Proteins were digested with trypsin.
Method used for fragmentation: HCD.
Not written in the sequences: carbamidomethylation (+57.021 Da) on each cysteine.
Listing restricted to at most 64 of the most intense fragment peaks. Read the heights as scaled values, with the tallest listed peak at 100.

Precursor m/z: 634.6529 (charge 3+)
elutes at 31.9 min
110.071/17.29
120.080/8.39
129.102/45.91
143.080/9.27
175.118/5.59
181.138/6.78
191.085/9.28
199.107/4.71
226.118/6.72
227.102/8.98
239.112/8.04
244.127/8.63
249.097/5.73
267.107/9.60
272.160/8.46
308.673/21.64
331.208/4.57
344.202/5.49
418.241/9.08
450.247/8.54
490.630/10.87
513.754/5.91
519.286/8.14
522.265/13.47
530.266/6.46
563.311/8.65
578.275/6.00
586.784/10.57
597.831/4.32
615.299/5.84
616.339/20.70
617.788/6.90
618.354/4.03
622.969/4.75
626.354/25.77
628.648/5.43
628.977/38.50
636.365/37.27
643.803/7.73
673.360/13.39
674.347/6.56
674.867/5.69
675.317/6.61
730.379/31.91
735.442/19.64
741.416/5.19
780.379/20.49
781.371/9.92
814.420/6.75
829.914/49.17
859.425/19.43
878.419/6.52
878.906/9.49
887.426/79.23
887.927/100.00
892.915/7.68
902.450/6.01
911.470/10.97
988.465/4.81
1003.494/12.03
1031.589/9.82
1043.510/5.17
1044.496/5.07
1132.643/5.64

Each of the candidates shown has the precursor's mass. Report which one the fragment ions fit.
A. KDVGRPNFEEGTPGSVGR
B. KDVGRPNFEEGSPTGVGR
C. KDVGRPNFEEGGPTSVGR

Answer: C
The b and y ions that match come to 15 for A, 14 for B and 18 for C.

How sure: 0.99
Annotated peaks:
y17^2+ M+1 887.927
y17^2+ 887.426
y16^2+ 829.914
prec-17^3+ 628.977
y8 730.379
y6^2+ 308.673
y6 616.339
y15^2+ 780.379
y9 859.425
b9^2+ 522.265
y7 673.360
b10^2+ 586.784
y17-17^2+ 878.906
y4 418.241
b2-17 227.102
b2 244.127
Imm-F 120.080
y5 519.286
b12^2+ 643.803
b2-18 226.118
y17-18^2+ 878.419
b10-17^2+ 578.275
b9-17^2+ 513.754
b11^2+ 615.299
y1 175.118
prec-18^3+ 628.648
y10 988.465
int(PT) 199.107
y3 331.208